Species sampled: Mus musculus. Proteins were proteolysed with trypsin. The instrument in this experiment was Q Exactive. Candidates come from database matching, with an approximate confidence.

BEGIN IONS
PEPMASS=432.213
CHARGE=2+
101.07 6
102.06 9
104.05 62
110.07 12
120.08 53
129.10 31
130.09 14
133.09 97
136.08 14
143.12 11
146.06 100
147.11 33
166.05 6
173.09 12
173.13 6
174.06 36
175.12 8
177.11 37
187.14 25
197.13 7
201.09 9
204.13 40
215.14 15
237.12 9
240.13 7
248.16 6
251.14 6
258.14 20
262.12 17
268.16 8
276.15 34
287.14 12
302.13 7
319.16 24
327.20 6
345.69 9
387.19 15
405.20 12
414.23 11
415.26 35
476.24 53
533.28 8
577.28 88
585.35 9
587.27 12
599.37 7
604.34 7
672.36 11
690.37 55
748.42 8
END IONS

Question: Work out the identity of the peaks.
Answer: y1 at 147.11; y2 at 276.15; y3 at 405.20; y4 at 476.24; y5 at 577.28; y6 at 690.37; y6^2 at 345.69; b1 at 174.06; b2 at 287.14; y1-18 at 129.10; y1-17 at 130.09; y2-18 at 258.14; y3-18 at 387.19; y6-18 at 672.36; a1 at 146.06; int TA at 173.09; int LT-28 at 187.14; int LT-18 at 197.13; int AE at 201.09; int LT at 215.14; int TAE at 302.13; imm. E at 102.06; imm. M at 104.05

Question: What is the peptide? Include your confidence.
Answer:
* (ac)-MLTAEEK: 99%